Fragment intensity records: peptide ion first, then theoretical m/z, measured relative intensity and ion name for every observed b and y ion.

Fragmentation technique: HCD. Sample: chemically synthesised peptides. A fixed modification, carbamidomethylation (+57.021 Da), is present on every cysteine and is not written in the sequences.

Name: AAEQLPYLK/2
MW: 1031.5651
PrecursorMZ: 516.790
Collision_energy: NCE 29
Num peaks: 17
143.0815 420 b2
147.1128 160 y1
260.1969 120 y2
260.6601 20 y4(2+)
272.1241 100 b3
381.2314 20 y6(2+)
400.1827 80 b4
423.2602 80 y3
445.7527 30 y7(2+)
481.2713 30 y8(2+)
513.2667 50 b5
520.3130 999 y4
633.3970 350 y5
761.4556 290 y6
886.4669 10 b8
890.4982 370 y7
961.5353 60 y8

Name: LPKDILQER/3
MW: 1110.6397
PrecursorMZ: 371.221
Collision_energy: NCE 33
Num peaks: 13
175.1190 629 y1
211.1441 30 b2
304.1616 250 y2
339.2391 20 b3
432.2201 789 y3
451.2587 150 y7(2+)
454.2660 320 b4
499.7851 110 y8(2+)
545.3042 390 y4
567.3501 160 b5
658.3882 400 y5
773.4152 999 y6
901.5101 320 y7

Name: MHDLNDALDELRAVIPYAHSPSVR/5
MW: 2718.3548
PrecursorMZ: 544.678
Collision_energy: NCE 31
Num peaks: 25
175.1190 40 y1
269.1067 70 b2
306.1339 10 b5(2+)
341.6852 100 y6(2+)
363.6474 70 b6(2+)
377.2037 30 y7(2+)
384.1336 80 b3
458.2722 130 y4
458.7354 10 y8(2+)
497.2177 50 b4
507.2618 160 y9(2+)
522.6352 30 y14(3+)
545.3042 999 y5
565.6494 60 y15(3+)
603.9917 250 y16(3+)
611.2606 40 b5
641.6864 240 y17(3+)
665.3654 50 y18(3+)
682.3631 110 y6
703.7078 10 y19(3+)
726.2875 170 b6
747.8539 10 b13(2+)
753.4002 70 y7
916.4636 30 y8
1013.5163 50 y9

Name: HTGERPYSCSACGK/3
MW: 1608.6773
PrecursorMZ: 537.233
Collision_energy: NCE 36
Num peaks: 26
147.1128 350 y1
204.1343 819 y2
239.1139 460 b2
291.1432 60 b5(2+)
364.1649 679 y3
421.2012 10 b7(2+)
425.1779 40 b4
435.2020 140 y4
464.7172 50 b8(2+)
515.2100 40 y9(2+)
522.2341 200 y5
544.7325 120 b9(2+)
581.2791 20 b5
588.2485 230 b10(2+)
593.2606 100 y10(2+)
623.7671 150 b11(2+)
657.7819 40 y11(2+)
682.2647 130 y6
686.2927 629 y12(2+)
703.7824 40 b12(2+)
732.2932 70 b13(2+)
736.8165 999 y13(2+)
769.2968 190 y7
932.3600 50 y8
1029.4128 200 y9
1246.5270 20 b11

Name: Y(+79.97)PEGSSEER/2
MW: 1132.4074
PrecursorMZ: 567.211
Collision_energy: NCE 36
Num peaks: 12
175.1190 110 y1
304.1616 210 y2
341.0897 390 b2
433.2041 50 y3
445.6961 679 y8(2+)
470.1323 50 b3
520.2361 110 y4
527.1537 20 b4
607.2682 150 y5
664.2897 999 y6
793.3323 669 y7
890.3850 90 y8

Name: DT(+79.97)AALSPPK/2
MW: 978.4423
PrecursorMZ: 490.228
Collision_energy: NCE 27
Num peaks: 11
147.1128 140 y1
244.1656 230 y2
271.1708 20 y5(2+)
297.0482 110 b2
341.2183 999 y3
368.0854 100 b3
428.2504 659 y4
439.1225 140 b4
541.3344 490 y5
612.3715 919 y6
683.4086 400 y7

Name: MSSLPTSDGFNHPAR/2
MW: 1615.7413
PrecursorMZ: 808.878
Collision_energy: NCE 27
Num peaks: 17
175.1190 20 y1
219.0798 70 b2
306.1118 150 b3
343.2088 160 y3
419.1959 40 b4
480.2677 50 y4
551.2573 30 y10(2+)
599.7836 759 y11(2+)
656.3256 110 y12(2+)
699.8417 90 y13(2+)
743.3577 40 y14(2+)
798.4006 100 y7
913.4275 70 y8
1000.4595 90 y9
1101.5072 80 y10
1198.5599 999 y11
1274.5470 60 b12

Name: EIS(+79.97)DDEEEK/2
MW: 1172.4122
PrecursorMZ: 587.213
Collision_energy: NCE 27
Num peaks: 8
147.1128 999 y1
243.1339 220 b2
276.1554 799 y2
405.1980 410 y3
534.2406 450 y4
649.2675 899 y5
764.2945 390 y6
931.2928 899 y7